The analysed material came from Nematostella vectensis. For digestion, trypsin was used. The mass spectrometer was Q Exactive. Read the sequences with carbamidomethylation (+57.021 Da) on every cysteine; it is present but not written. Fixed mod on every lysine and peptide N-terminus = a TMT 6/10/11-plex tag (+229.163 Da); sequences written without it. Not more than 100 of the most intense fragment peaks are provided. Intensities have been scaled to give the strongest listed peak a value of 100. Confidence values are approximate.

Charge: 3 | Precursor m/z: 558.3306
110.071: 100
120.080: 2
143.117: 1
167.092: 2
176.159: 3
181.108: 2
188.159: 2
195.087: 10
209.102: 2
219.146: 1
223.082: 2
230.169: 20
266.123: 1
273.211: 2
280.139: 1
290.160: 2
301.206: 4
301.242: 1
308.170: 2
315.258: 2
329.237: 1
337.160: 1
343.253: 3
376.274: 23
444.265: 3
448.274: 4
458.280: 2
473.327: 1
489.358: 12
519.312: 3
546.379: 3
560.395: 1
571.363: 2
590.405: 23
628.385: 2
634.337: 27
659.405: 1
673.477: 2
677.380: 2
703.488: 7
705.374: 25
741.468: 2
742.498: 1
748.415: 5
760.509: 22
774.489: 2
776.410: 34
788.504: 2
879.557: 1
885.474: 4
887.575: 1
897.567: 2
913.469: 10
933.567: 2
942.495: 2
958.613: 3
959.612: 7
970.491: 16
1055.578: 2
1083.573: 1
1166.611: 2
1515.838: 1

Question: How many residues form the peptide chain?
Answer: 12 residues long.

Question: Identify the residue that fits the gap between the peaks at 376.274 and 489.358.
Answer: Gap: 113.084 | Match: leucine or isoleucine (L/I) | Residue mass: 113.084

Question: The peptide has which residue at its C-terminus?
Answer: Lysine, i.e. K.

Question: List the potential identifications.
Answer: AFADAAHGITLK (prob. 99%)

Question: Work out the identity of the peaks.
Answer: 376.274 y1, 489.358 y2, 590.405 y3, 703.488 y4, 760.509 y5, 897.567 y6, 301.206 b1, 448.274 b2, 519.312 b3, 634.337 b4, 705.374 b5, 776.410 b6, 913.469 b7, 970.491 b8, 1083.573 b9, 742.498 y5-H2O, 879.557 y6-H2O, 1166.611 b10-H2O, 273.211 a1, 677.380 a5, 748.415 a6, 885.474 a7, 942.495 a8, 1055.578 a9, 167.092 int HG-CO, 181.108 int AH-CO, 195.087 int HG, 209.102 int AH, 266.123 int AHG, 280.139 int AAH, 308.170 int HGI, 337.160 int AAHG, 110.071 imm(H), 120.080 imm(F), 230.169 whole tag

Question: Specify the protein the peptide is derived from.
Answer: V-SNARE coiled-coil homology domain-containing protein (NEMVEDRAFT_v1g248457, A7T154), residues 876 to 887.

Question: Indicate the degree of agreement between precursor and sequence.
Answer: The calculated m/z comes out at 558.3311, for an error of -0.8 ppm.

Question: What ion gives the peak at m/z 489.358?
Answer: The signal at m/z 489.358 is annotated y2: the last 2 residues (LK), charge 1+.

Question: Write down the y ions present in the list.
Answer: y1, y2, y3, y4, y5 and y6.